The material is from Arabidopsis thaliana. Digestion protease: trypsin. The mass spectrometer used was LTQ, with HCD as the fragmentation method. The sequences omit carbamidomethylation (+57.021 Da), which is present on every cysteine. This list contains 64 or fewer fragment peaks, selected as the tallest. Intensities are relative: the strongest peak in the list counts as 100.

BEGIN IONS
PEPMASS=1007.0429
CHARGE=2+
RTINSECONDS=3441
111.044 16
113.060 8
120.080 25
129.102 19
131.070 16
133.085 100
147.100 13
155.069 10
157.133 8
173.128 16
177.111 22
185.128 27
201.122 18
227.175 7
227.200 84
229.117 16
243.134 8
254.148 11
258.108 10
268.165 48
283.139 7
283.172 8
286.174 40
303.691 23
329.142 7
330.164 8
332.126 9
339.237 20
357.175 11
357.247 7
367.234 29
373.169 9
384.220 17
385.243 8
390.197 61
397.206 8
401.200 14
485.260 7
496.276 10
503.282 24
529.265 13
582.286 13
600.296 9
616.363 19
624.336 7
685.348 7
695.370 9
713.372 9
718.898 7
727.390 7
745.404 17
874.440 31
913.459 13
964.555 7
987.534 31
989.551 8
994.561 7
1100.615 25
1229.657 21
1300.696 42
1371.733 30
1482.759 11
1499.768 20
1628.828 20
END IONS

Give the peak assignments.
390.197 y3, 503.282 y4, 616.363 y5, 745.404 y6, 874.440 y7, 987.534 y8, 1100.615 y9, 1229.657 y10, 1300.696 y11, 1371.733 y12, 1628.828 y14, 185.128 b2, 286.174 b3, 385.243 b4, 713.372 b7, 913.459 b9, 129.102 y1-H2O, 373.169 y3-NH3, 727.390 y6-H2O, 1482.759 y13-NH3, 268.165 b3-H2O, 367.234 b4-H2O, 496.276 b5-H2O, 624.336 b6-H2O, 695.370 b7-H2O, 157.133 a2, 357.247 a4, 173.128 int TV-CO, 201.122 int TV, 227.175 int LI, 229.117 int VE, 243.134 int EL, 258.108 int EQ, 329.142 int EQA, 330.164 int TVE, 357.175 int VEQ, 401.200 int ATVE, 485.260 int ELIE

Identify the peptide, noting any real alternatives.
* IATVEQAAELIEELINEK: confident

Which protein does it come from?
Acyl carrier protein 1, chloroplastic (ACP1, P11829), residues 119 to 136.

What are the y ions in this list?
y3, y4, y5, y6, y7, y8, y9, y10, y11, y12 and y14.

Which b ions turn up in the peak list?
b2, b3, b4, b7 and b9.